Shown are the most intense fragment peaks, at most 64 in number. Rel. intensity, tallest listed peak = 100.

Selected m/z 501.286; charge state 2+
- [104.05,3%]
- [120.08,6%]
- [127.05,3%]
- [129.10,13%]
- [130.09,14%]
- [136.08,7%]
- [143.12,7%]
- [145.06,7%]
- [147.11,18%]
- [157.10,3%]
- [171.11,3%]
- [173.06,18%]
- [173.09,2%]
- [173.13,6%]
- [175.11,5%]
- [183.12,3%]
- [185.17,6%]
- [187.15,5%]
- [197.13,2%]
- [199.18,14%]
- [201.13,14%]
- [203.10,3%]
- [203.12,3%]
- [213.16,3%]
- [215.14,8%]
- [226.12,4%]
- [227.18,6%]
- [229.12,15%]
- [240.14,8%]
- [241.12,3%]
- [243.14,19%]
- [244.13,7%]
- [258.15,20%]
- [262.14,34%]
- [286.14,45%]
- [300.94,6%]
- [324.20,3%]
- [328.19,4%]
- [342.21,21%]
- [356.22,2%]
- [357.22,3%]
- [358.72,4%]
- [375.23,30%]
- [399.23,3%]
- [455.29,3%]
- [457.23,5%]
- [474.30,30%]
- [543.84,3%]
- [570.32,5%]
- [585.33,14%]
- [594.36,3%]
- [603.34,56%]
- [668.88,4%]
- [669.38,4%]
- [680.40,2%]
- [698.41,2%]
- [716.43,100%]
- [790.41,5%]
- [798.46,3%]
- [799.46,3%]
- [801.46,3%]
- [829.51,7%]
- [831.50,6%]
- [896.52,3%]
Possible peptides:
#1 DGLLEVLDK (99%)
Mods: none | Molecular formula: C44H76N10O16 | Calculated monoisotopic mass: 1000.5441 Da | Cleavages seen: 7 of 8 | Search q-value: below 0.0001
Peaks accounted for: 716.43 = y6, 603.34 = y5, 286.14 = b3, 262.14 = y2, 474.30 = y4, 375.23 = y3, 342.21 = internal-LEV, 258.15 = a3, 243.14 = internal-LE, 147.11 = y1, 173.06 = b2, 229.12 = internal-EV, 585.33 = y5-H2O, 130.09 = y1-NH3, 201.13 = internal-EV-CO, 199.18 = internal-LL-CO, 129.10 = y1-H2O, 215.14 = internal-LE-CO, 244.13 = y2-H2O, 145.06 = a2, 829.51 = y7, 143.12 = internal-GL-CO, 227.18 = internal-LL, 185.17 = internal-VL-CO, 457.23 = internal-EVLD, 328.19 = internal-VLD, 358.72 = y6 2+, 213.16 = internal-VL, 399.23 = b4, 171.11 = internal-GL, 455.29 = internal-LLEV, 357.22 = y3-H2O, 324.20 = internal-LEV-H2O, 698.41 = y6-H2O, 356.22 = internal-LLE

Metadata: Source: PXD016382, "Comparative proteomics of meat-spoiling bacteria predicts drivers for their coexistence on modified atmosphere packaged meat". Conditions of this sample: material: bacterial cells; medium: meat simulation medium; time: exponential growth phase. The proteins underwent trypsin digestion. Instrument: Q Exactive HF-X (fragmentation by HCD).